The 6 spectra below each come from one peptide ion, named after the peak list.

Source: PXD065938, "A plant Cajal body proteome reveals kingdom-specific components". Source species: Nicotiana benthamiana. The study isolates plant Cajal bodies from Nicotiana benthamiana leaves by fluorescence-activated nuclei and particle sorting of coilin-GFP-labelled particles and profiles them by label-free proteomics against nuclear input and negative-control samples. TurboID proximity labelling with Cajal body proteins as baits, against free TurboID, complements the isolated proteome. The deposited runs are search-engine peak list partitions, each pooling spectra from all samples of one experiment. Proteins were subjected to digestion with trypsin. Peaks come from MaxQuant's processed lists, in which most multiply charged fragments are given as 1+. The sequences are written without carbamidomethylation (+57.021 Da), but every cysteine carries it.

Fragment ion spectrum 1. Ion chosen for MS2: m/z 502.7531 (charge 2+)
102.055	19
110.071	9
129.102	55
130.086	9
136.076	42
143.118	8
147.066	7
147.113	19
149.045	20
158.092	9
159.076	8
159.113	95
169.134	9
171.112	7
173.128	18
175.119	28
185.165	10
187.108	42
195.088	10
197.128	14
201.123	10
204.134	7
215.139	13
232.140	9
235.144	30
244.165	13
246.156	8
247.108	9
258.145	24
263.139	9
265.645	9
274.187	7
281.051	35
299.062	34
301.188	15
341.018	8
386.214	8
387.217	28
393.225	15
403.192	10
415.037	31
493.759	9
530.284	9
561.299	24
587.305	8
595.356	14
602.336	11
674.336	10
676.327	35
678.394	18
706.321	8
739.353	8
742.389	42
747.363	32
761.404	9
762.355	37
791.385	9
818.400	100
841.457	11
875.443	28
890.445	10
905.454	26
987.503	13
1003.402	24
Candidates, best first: {"SVAADSIEGR": "secure"}
Molecular formula: C40H69N13O17
Bonds covered: 6 of 9
Order not shown by the fragments: S1-V2, S6-E8
Explained peaks: y1 +R = 175.119, y2 +G = 232.140, y5 +SIE = 561.299, y6 +D = 676.327, y7 +A = 747.363, y8 +A = 818.400, b2 +SV = 187.108, b3 +A = 258.145, y1-NH3 = 158.092, a2 = 159.113, immonium E = 102.055

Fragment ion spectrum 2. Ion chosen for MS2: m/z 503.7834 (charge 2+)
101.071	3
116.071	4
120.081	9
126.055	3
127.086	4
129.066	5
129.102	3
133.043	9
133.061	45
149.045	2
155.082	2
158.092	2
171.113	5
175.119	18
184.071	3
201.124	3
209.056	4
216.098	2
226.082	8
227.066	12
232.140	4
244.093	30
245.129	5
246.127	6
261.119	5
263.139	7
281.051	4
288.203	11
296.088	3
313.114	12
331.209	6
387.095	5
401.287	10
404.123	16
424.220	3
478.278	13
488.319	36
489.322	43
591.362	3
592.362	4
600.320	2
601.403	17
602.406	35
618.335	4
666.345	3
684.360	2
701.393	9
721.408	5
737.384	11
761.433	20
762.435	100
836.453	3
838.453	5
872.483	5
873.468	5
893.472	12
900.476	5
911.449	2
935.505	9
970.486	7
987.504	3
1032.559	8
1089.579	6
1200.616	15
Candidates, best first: {"LGVAELYNK": "probable"}
Molecular formula: C46H75N11O14
Bonds covered: 5 of 8
Order not shown by the fragments: E5-L6, Y7-K9
Explained peaks: y3 +YNK = 424.220, y5 +EL = 666.345, y6 +A = 737.384, y7 +V = 836.453, y8 +G = 893.472, b2 +LG = 171.113, y1-H2O = 129.102

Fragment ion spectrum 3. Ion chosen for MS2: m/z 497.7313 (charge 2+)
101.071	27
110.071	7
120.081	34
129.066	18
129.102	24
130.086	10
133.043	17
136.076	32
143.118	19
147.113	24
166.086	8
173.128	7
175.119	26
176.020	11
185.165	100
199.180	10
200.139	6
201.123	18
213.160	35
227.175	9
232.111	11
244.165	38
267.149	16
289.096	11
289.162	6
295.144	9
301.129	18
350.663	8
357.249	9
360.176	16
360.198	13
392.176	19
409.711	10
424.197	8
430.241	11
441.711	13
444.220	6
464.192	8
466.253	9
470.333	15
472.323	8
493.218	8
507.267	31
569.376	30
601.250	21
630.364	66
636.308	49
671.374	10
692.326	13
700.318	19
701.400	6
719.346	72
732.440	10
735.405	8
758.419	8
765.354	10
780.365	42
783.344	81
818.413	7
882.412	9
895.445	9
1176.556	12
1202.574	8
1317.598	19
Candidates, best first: {"FFVHECR": "probable"}
Molecular formula: C45H63N13O11S
Bonds covered: 5 of 6
Order not shown by the fragments: E5-C6
Explained peaks: y1 +R = 175.119, y3 +EC = 464.192, y4 +H = 601.250, y4 2+ = 301.129, y5 +V = 700.318, y5 2+ = 350.663, y6 2+ +F = 424.197, b2 +FF = 295.144, a2 = 267.149, immonium H = 110.071, immonium F = 120.081, immonium C(cam) = 133.043

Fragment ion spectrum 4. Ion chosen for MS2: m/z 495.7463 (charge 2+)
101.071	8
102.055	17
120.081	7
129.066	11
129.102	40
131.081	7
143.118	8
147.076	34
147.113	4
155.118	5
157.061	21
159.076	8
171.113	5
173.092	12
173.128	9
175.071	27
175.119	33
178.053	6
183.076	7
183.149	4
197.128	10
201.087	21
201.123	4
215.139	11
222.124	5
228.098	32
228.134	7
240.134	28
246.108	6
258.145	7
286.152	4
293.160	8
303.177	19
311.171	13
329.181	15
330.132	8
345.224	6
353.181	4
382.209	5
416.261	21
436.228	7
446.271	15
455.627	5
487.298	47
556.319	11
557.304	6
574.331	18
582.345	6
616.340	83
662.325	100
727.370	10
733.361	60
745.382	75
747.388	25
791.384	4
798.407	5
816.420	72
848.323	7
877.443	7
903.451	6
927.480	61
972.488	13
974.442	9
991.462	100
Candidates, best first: {"SSAEEAIQR": "secure"}
Molecular formula: C39H67N13O17
Bonds covered: 8 of 8
Order not shown by the fragments: none
Explained peaks: y1 +R = 175.119, y2 +Q = 303.177, y3 +I = 416.261, y4 +A = 487.298, y5 +E = 616.340, y6 +E = 745.382, y7 +A = 816.420, y8 +S = 903.451, b2 +SS = 175.071, b3 +A = 246.108, y2-NH3 = 286.152, y6-H2O = 727.370, y7-H2O = 798.407, b2-H2O = 157.061, b3-H2O = 228.098, a2 = 147.076, int(AEE) = 330.132, immonium Q = 101.071, immonium E = 102.055

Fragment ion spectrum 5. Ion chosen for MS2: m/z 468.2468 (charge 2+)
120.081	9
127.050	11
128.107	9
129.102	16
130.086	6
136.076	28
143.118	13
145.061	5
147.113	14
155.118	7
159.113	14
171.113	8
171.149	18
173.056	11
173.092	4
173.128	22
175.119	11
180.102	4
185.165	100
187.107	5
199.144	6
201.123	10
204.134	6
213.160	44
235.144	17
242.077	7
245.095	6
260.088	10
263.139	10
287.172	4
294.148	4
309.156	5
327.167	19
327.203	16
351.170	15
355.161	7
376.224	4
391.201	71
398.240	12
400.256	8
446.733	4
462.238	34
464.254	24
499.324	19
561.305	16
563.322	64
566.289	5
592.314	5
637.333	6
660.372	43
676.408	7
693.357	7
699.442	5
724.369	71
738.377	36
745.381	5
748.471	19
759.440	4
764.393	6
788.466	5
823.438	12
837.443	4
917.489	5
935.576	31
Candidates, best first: {"GDSIVLM(ox)GK": "secure"}
Molecular formula: C39H70N10O14S
Bonds covered: 7 of 8
Order not shown by the fragments: G1-D2
Explained peaks: y1 +K = 147.113, y2 +G = 204.134, y3 +M(ox) = 351.170, y4 +L = 464.254, y5 +V = 563.322, y6 +I = 676.408, b2 +GD = 173.056, b3 +S = 260.088, y1-H2O = 129.102, y1-NH3 = 130.086, y2-NH3 = 187.107, y3-CH4SO = 287.172, y4-CH4SO = 400.256, y5-CH4SO = 499.324, y7-CH4SO = 699.442, b3-H2O = 242.077, b4-H2O = 355.161, a2 = 145.061

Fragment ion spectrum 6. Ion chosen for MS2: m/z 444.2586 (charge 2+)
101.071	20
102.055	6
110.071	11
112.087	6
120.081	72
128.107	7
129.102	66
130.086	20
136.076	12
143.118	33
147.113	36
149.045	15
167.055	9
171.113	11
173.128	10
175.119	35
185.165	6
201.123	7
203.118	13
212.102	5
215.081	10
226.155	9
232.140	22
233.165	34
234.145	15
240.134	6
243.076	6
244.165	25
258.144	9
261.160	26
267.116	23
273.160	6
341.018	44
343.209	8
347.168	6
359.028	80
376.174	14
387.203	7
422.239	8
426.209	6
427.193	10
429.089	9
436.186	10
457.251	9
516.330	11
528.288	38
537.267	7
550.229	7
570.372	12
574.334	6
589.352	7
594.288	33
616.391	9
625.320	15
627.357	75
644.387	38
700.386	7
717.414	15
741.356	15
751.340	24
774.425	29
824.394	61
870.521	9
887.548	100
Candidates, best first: {"IFVANPAR": "secure"}
Molecular formula: C41H66N12O10
Bonds covered: 6 of 7
Order not shown by the fragments: P6-A7
Explained peaks: y1 +R = 175.119, y3 +PA = 343.209, y4 +N = 457.251, y5 +A = 528.288, y6 +V = 627.357, y7 +F = 774.425, b2 +IF = 261.160, a2 = 233.165, immonium R-NH3 = 112.087, immonium F = 120.081